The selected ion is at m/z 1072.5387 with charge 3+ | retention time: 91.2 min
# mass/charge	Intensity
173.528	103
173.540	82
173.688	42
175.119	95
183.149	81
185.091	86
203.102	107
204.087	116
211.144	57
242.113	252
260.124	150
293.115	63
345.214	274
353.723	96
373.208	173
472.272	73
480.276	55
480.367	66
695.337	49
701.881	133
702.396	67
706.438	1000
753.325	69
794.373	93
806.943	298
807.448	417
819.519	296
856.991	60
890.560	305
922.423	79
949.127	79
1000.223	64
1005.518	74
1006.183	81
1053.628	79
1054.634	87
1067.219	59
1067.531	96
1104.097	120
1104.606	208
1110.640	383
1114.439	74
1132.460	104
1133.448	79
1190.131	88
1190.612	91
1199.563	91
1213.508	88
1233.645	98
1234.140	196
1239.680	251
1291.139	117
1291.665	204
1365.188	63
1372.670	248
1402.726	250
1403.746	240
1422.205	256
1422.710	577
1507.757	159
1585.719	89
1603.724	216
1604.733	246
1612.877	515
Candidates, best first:
#1 TTGIVM[+31.9898]DSGDGVTHTVPIYEGYALPHAILR, 0.90
Molecular formula: C142H223N37O46S; Theoretical neutral mass: 3214.5969 Da; Precursor error: -0.8 ppm; Backbone bonds with an ion: 18 of 29; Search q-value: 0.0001; Neutral mass: 3214.594 Da
Peak identities: y1 175.119, y6 706.438, y6 2+ 353.723, y7 819.519, y8 890.560, y9 1053.628, y10 1110.640, y11 1239.680, y12 1402.726, y12 2+ 701.881, y14 1612.877, y14 2+ 806.943, y20 2+ 1104.097, y22 2+ 1190.131, y23 2+ 1233.645, y24 2+ 1291.139, y26 2+ 1422.205, b2 203.102, b3 260.124, b4 373.208, b5 472.272, b16 1603.724, b26 2+ 1372.670, y6-NH3 2+ 345.214, b2-H2O 185.091, b3-H2O 242.113, b16-H2O 1585.719, internal PI-CO 183.149, internal PI 211.144, internal YE 293.115, y14 2+ isotope 807.448, y9 isotope 1054.634, y20 2+ isotope 1104.606, y23 2+ isotope 1234.140, y26 2+ isotope 1422.710, b16 isotope 1604.733

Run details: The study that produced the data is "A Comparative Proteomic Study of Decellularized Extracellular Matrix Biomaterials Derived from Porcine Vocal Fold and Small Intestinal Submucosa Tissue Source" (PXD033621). The specimen is from Sus scrofa. Cleavage enzyme: trypsin. The instrument in this experiment was Orbitrap Fusion.